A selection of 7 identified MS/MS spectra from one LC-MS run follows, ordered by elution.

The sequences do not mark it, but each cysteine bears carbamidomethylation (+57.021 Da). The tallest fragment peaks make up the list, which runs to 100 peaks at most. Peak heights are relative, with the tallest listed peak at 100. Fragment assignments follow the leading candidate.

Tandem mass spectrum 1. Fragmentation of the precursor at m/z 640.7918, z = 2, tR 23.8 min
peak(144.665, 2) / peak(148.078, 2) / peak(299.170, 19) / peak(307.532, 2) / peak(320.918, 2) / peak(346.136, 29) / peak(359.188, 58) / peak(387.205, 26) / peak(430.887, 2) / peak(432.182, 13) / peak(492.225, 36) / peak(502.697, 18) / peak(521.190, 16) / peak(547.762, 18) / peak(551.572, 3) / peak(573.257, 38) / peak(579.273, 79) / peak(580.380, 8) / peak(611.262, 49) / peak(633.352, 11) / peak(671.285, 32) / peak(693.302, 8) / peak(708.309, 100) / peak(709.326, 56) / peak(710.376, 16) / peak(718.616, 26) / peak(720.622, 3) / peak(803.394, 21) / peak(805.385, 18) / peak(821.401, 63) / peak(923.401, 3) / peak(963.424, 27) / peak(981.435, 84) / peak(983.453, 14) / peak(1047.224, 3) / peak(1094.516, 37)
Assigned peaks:
- y3 +PDK, 359.19
- y5 +GY, 579.27
- y6 +E, 708.31
- y7 +I, 821.40
- y8 +C, 981.44
- y9 +L, 1094.52
- y9²⁺, 547.76
- y7-H2O, 803.39
- y8-H2O, 963.42
- internal LCI, 387.21
Possible sequences: {"ADLCIEGYPDK": "99%"}
Precursor mass error: -5.0 ppm
From protein: Phosducin domain-containing protein (PDIGIT_LOCUS8895, A0A9W4XPA9)
Residues the ladder does not order: A1-D2, G7-Y8, P9-K11

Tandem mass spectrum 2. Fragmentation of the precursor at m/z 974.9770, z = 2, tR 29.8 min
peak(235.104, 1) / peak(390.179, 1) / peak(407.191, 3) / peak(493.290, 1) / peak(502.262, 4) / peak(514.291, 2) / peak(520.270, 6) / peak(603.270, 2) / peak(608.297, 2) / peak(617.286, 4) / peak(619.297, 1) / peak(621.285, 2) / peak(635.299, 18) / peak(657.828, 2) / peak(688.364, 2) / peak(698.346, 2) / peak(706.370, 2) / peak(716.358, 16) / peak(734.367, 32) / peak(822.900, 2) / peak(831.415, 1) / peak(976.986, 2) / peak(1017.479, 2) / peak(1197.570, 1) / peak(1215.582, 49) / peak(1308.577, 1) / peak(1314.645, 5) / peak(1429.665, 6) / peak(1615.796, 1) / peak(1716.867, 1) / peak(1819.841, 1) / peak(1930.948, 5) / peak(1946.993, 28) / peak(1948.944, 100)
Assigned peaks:
- y5, 514.29
- y10, 1017.48
- y12 +PT, 1215.58
- y12²⁺, 608.30
- y13 +V, 1314.65
- y13²⁺, 657.83
- y14 +D, 1429.67
- b2 +SF, 235.10
- b4 +AT, 407.19
- b5 +L, 520.27
- b6 +D, 635.30
- b7 +V, 734.37
- b8 +P, 831.42
- y12-H2O, 1197.57
- b5-H2O, 502.26
- b6-H2O, 617.29
- b7-H2O, 716.36
- a7, 706.37
- parent, 1948.94
Possible sequences: {"SFATLDVPTSTDAEGNPVK": "90%"}
Precursor mass error: -1.6 ppm
From protein: Eukaryotic translation initiation factor 3 subunit B (PRT1, A0A9W4XS54)
Residues the ladder does not order: S1-F2, A3-T4, S10-E14, G15-K19

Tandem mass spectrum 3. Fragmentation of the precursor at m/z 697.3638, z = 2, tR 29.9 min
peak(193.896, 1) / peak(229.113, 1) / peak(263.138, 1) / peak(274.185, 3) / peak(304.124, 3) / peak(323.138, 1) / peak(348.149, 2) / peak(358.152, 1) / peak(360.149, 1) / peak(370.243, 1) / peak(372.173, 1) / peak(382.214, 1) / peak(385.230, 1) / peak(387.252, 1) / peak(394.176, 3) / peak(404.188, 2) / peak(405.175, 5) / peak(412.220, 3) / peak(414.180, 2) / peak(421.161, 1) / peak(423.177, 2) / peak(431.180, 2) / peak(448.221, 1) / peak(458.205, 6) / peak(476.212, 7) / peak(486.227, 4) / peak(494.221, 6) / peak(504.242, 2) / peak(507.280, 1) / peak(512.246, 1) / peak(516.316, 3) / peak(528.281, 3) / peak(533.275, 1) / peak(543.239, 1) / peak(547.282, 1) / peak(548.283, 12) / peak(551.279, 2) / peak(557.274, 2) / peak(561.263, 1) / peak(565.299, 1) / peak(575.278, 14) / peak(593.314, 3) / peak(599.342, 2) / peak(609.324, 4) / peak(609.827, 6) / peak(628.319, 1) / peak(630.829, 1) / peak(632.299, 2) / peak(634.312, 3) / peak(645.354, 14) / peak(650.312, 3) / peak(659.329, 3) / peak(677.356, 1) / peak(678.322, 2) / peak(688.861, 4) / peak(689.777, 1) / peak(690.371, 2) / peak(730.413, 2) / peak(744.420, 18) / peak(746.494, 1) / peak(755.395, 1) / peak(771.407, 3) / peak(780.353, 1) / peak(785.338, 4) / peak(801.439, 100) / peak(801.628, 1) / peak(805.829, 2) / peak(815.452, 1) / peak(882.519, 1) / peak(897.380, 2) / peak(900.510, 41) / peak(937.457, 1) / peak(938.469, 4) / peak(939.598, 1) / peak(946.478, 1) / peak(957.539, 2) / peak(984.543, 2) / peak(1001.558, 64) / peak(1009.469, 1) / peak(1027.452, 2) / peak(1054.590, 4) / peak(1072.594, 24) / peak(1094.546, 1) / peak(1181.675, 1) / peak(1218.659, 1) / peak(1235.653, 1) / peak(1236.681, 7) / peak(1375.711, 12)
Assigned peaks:
- y2 +VR, 274.19
- y4 +EL, 516.32
- y5 +E, 645.35
- y6 +V, 744.42
- y7 +G, 801.44
- y8 +V, 900.51
- y9 +T, 1001.56
- y10 +A, 1072.59
- y11 +Y, 1235.65
- b5, 494.22
- b7 +VG, 650.31
- y3-NH3, 370.24
- y5-NH3, 628.32
- y10-H2O, 1054.59
- y10-NH3²⁺, 528.28
- y11-H2O²⁺, 609.32
- b3-H2O, 304.12
- b5-H2O, 476.21
- b6-H2O, 575.28
- b7-H2O, 632.30
- parent-NH3²⁺, 688.86
- internal EEL, 372.17
- y11-H2O²⁺ iso1, 609.83
Possible sequences: {"ASYATVGVEELVR": "99%"}
Precursor mass error: -8.5 ppm
From protein: CRAL-TRIO domain-containing protein (PDIGIT_LOCUS12139, A0A9W4UQL7)
Residues the ladder does not order: A1-S2, E10-L11, V12-R13

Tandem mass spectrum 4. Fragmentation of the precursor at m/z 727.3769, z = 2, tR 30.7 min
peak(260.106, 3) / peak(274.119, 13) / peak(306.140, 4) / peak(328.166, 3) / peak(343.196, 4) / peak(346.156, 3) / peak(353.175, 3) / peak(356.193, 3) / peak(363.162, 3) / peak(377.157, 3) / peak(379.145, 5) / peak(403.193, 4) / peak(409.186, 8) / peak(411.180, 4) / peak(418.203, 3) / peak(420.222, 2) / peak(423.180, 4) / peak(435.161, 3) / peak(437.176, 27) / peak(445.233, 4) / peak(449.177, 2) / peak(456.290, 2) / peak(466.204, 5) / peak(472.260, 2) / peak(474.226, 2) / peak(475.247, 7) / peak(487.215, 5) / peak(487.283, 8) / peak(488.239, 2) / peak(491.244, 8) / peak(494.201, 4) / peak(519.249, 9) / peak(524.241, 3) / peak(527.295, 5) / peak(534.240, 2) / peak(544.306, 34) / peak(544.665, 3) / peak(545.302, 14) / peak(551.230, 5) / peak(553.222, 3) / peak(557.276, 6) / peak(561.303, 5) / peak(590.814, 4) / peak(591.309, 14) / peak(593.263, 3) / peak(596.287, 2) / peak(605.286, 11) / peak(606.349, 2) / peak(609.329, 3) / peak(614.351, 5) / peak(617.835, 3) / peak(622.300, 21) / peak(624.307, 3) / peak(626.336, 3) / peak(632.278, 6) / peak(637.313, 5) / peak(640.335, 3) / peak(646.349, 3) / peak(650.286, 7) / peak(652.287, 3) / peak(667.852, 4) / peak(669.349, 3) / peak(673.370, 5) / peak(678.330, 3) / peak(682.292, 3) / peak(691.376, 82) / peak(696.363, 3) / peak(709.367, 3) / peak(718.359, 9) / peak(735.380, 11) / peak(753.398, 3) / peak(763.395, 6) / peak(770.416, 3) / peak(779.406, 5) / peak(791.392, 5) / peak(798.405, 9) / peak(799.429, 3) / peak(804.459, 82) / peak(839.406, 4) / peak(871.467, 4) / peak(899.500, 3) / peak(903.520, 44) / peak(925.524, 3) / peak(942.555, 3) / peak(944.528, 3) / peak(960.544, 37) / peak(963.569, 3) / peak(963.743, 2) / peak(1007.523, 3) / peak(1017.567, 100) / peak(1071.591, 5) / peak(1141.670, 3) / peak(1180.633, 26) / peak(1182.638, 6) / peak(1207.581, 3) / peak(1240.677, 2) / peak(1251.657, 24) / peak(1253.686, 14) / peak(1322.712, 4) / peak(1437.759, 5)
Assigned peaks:
- y5, 487.28
- y6 +G, 544.31
- y7 +F, 691.38
- y8 +I, 804.46
- y9 +V, 903.52
- y10 +G, 960.54
- y11 +G, 1017.57
- y12 +Y, 1180.63
- y12²⁺, 590.81
- y13 +A, 1251.66
- y13²⁺, 626.34
- y14 +A, 1322.71
- b3 +MAA, 274.12
- b4 +Y, 437.18
- b5 +G, 494.20
- b6 +G, 551.23
- b7 +V, 650.29
- b8 +I, 763.40
- y7-H2O, 673.37
- y10-H2O, 942.56
- y10-NH3²⁺, 472.26
- y13-NH3²⁺, 617.84
- b7-H2O, 632.28
- a4, 409.19
- a7, 622.30
- a8, 735.38
- parent-H2O²⁺, 718.36
- internal AAY, 306.14
- internal AAYG, 363.16
Possible sequences: {"MAAYGGVIFGPAATK": "99%"}
Precursor mass error: -2.9 ppm
From protein: Uncharacterized protein (PDIGIT_LOCUS1614, A0A9W4XEB1)
Residues the ladder does not order: P11-K15

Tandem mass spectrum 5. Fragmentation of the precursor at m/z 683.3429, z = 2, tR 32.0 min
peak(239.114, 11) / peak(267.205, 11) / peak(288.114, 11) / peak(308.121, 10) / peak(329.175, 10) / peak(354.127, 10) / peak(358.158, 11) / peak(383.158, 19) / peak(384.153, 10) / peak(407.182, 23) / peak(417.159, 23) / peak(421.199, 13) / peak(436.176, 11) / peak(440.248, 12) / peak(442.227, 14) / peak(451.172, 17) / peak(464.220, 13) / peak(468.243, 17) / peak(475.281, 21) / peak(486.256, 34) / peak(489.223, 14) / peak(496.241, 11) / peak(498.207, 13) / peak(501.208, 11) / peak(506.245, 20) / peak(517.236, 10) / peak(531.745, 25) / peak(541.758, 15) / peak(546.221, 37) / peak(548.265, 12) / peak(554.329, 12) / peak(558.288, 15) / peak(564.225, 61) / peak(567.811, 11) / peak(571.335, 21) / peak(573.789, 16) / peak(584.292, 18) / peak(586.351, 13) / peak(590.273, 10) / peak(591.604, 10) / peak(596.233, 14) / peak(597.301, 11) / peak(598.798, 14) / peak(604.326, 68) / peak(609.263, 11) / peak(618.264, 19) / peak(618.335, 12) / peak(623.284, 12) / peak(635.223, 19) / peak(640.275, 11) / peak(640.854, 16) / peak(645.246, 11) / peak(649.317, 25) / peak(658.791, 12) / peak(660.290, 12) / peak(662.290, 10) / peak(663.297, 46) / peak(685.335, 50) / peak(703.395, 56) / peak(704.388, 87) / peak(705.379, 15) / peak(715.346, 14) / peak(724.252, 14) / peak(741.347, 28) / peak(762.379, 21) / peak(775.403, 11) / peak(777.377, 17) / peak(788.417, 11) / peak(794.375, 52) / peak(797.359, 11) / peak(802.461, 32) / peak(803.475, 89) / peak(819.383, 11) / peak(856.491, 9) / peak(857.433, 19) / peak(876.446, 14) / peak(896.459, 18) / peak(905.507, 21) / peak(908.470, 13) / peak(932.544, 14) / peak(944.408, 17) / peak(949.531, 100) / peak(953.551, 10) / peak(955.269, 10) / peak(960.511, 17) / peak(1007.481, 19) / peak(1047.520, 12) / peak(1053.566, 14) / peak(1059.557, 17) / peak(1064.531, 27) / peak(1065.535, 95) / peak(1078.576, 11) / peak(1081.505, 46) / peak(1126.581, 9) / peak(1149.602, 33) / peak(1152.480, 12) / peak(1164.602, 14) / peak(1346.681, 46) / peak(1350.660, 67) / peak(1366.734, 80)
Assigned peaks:
- y6, 604.33
- y7 +V, 703.40
- y8 +V, 802.46
- y9 +F, 949.53
- y10 +E, 1078.58
- y11 +A, 1149.60
- b3 +TDA, 288.11
- b4 +E, 417.16
- b5 +F, 564.23
- b6 +V, 663.30
- b5-H2O, 546.22
Possible sequences: {"TDAEFVVSEALGK": "99%"}
Precursor mass error: -8.1 ppm
From protein: Succinyl-CoA:3-ketoacid-coenzyme A transferase (PDIGIT_LOCUS9844, A0A9W4XM72)
Residues the ladder does not order: T1-D2, S8-K13

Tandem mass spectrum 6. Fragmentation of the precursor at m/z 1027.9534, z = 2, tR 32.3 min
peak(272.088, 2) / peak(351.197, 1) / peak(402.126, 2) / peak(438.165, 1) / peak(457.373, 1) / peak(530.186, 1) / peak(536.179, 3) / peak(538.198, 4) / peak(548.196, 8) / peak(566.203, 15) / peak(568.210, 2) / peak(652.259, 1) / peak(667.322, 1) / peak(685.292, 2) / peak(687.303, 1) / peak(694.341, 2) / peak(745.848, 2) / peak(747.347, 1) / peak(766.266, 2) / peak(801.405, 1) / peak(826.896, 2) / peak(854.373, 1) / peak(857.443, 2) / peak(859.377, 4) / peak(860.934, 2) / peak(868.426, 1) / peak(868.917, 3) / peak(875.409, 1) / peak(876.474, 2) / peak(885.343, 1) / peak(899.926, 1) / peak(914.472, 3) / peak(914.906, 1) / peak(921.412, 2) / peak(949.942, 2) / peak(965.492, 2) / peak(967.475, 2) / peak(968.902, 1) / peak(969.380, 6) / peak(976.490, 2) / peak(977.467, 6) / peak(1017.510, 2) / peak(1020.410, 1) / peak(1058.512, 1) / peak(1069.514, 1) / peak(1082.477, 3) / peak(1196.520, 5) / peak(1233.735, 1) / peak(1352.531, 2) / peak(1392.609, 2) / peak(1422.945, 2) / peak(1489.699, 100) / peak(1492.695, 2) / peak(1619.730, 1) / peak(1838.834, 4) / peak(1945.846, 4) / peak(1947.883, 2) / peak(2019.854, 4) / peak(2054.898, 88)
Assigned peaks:
- y3 +GFK, 351.20
- y6 +DVE, 694.34
- y7 +C, 854.37
- y8 +D, 969.38
- y9 +I, 1082.48
- y10 +N, 1196.52
- y13 +PPV, 1489.70
- y14²⁺ +Y, 826.90
- y16 +EG, 1838.83
- b5, 566.20
- b8 +PPV, 859.38
- b5-H2O, 548.20
- parent, 2054.90
Possible sequences: {"ESEGYPPVNIDCDVEGFK": "99%"}
Precursor mass error: -0.8 ppm
From protein: Peptidase M20 dimerisation domain-containing protein (PDIGIT_LOCUS15025, A0A9W4XV39)
Residues the ladder does not order: E1-S2, E3-G4, P6-V8, D13-E15, G16-K18

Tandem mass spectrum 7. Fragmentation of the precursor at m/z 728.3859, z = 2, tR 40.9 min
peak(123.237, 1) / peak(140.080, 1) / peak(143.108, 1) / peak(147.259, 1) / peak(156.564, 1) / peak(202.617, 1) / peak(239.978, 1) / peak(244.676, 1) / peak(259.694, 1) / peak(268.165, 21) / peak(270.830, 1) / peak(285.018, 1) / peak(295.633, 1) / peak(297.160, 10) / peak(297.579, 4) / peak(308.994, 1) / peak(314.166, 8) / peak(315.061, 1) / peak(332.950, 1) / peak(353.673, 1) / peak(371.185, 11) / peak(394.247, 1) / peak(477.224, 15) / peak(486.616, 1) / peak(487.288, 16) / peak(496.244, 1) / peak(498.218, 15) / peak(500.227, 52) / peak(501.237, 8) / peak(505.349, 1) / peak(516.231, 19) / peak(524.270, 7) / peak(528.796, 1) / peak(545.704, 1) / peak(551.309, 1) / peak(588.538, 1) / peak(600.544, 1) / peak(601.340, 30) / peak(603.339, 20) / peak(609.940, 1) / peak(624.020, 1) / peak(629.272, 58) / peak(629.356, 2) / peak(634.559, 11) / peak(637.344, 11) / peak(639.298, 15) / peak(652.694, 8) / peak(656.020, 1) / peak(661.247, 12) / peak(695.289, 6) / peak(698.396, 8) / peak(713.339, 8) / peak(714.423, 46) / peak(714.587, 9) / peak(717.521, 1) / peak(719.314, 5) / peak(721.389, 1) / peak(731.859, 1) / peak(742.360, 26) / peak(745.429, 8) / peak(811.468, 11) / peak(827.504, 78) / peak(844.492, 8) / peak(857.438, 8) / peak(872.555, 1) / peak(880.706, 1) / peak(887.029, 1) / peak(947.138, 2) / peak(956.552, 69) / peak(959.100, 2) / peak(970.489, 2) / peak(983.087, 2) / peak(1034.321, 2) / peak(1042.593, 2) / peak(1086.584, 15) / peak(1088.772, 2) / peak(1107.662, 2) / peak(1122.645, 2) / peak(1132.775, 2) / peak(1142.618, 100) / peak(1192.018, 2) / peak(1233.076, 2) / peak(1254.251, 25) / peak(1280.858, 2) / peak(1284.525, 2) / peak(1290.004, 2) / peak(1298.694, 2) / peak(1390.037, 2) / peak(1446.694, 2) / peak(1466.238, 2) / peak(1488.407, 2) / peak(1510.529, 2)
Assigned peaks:
- y5, 601.34
- y6 +L, 714.42
- y7 +L, 827.50
- y8 +E, 956.55
- y10 +GE, 1142.62
- b3 +(ac)-ASL, 314.17
- b5 +GE, 500.23
- b6 +E, 629.27
- b7 +L, 742.36
Possible sequences: {"(ac)-ASLGEELLNVVNR": "90%"}
Precursor mass error: -10.8 ppm
From protein: dynamin GTPase (PDIGIT_LOCUS4544, A0A9W4U8X1)
Residues the ladder does not order: A1-L3, G4-E5, N9-R13

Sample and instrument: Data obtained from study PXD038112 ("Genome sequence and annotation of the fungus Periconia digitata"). Organism: Periconia digitata. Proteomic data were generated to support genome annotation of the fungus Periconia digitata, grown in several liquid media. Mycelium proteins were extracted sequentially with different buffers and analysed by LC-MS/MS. Enzymatic digestion was performed using trypsin. Spectrometer: timsTOF Pro.